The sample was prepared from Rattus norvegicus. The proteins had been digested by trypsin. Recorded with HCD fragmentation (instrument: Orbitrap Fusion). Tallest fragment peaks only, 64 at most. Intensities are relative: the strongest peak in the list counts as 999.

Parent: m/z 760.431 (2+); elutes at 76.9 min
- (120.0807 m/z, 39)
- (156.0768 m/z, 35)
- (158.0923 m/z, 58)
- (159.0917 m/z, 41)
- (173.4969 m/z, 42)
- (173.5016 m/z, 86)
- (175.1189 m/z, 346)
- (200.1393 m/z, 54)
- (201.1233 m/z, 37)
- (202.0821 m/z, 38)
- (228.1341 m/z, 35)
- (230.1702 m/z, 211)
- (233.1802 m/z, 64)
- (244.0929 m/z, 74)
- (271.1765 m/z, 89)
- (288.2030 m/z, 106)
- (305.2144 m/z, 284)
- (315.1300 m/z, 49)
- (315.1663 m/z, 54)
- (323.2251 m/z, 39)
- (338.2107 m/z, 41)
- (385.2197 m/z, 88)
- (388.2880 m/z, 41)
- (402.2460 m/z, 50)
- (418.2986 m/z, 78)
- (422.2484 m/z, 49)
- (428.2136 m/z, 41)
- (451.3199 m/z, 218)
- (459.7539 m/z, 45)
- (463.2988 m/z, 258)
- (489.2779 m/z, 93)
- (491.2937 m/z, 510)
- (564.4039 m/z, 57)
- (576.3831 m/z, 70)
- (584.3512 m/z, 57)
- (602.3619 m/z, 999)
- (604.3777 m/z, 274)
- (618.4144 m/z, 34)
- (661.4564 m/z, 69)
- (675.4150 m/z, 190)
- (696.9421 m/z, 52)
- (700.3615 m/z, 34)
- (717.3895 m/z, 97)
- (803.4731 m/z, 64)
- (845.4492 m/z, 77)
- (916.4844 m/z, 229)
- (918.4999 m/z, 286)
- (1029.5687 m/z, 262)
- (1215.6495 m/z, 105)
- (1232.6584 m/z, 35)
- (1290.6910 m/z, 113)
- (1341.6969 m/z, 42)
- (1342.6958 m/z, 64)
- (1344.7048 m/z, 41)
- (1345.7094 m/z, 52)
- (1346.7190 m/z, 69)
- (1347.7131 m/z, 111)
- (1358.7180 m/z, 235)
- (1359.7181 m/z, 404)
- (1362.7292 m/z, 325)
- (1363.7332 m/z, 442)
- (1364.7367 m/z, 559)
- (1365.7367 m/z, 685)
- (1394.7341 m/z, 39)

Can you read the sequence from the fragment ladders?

Taking the precursor at m/z 760.431 with its charge of 2+, we get a neutral mass of 1518.847 Da.

Reading the y ions from the C-terminus, with water plus a proton (19.018) as the start:
y1 175.1189: +156.1011 = R
y2 288.2030: +113.0841 = L/I
y3 402.2460: +114.0430 = N
y4 489.2779: +87.0319 = S
y5 602.3619: +113.0840 = L/I
y6 717.3895: +115.0276 = D
y7 845.4492: +128.0597 = Q
y8 916.4844: +71.0352 = A
y9 1029.5687: +113.0843 = L/I
Difference between MH+ and the last y ion: 490.29 = W with the terminal +304.21

Reading from the N-terminal end, the b series starts at a proton (1.007):
b1 491.2937: +490.2864 = W with the terminal +304.21
b2 604.3777: +113.0840 = L/I
b3 675.4150: +71.0373 = A
b4 803.4731: +128.0581 = Q
b5 918.4999: +115.0268 = D
b? 1232.6584: +314.1585 = a gap, not read here
Subtract the last b ion from the whole peptide (MH+, less water): 269.19 = possibly L/I + R (order not shown)

The matching sequence is (tmtpro)-WIAQDLSNLR, which has a calculated mass of 1518.848 Da. The ladders do not distinguish L from I.

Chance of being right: 0.99
Assigned peaks: y1 at 175.1189 | y2 at 288.2030 | y3 at 402.2460 | y4 at 489.2779 | y5 at 602.3619 | y6 at 717.3895 | y7 at 845.4492 | y8 at 916.4844 | y9 at 1029.5687 | b1 at 491.2937 | b2 at 604.3777 | b3 at 675.4150 | b4 at 803.4731 | b5 at 918.4999 | b8 at 1232.6584 | y1-NH3 at 158.0923 | y2-NH3 at 271.1765 | y3-NH3 at 385.2197 | y5-H2O at 584.3512 | y6-NH3 at 700.3615 | a1 at 463.2988 | a2 at 576.3831 | internal NL-CO at 200.1393 | internal LS at 201.1233 | internal SN at 202.0821 | internal NL at 228.1341 | internal QD at 244.0929 | internal AQD at 315.1300 | internal LSN at 315.1663 | internal IAQD at 428.2136 | immonium W at 159.0917 | intact tag at 305.2144